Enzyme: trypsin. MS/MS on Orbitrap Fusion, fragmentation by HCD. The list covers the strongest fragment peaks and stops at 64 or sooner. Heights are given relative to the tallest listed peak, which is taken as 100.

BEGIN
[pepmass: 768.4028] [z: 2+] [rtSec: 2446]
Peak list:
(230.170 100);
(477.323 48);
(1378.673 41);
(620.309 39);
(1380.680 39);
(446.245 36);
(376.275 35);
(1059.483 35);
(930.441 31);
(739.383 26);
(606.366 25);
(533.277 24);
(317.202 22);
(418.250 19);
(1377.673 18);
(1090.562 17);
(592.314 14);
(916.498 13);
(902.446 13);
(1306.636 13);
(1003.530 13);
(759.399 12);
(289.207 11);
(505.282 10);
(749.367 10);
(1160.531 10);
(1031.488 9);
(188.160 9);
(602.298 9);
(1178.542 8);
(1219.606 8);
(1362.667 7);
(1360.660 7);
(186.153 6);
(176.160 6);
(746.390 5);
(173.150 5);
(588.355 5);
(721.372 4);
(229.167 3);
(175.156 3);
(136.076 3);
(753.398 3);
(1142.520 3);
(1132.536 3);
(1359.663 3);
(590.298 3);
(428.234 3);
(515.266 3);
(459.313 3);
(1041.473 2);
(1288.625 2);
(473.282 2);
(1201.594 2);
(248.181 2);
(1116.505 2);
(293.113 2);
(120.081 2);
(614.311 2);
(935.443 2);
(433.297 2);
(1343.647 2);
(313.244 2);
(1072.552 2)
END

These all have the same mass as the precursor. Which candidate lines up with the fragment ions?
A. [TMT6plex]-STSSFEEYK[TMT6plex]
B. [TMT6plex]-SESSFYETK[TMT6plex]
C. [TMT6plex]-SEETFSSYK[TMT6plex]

B, sequence [TMT6plex]-SESSFYETK[TMT6plex]. The matched b and y ions number 8 for A, 14 for B and 6 for C.

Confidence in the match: almost certain
Ion assignments:
120.081 immonium F
136.076 immonium Y
230.170 intact tag
289.207 a1
293.113 YE internal
317.202 b1
376.275 y1
418.250 a2
428.234 b2-H2O
446.245 b2
459.313 y2-H2O
477.323 y2
505.282 a3
515.266 b3-H2O
533.277 b3
588.355 y3-H2O
592.314 a4
602.298 b4-H2O
606.366 y3
620.309 b4
749.367 b5-H2O
759.399 precursor-H2O²⁺
902.446 a6
916.498 y5
930.441 b6
1003.530 y6
1031.488 a7
1041.473 b7-H2O
1059.483 b7
1072.552 y7-H2O
1090.562 y7
1132.536 a8
1142.520 b8-H2O
1160.531 b8
1201.594 y8-H2O
1219.606 y8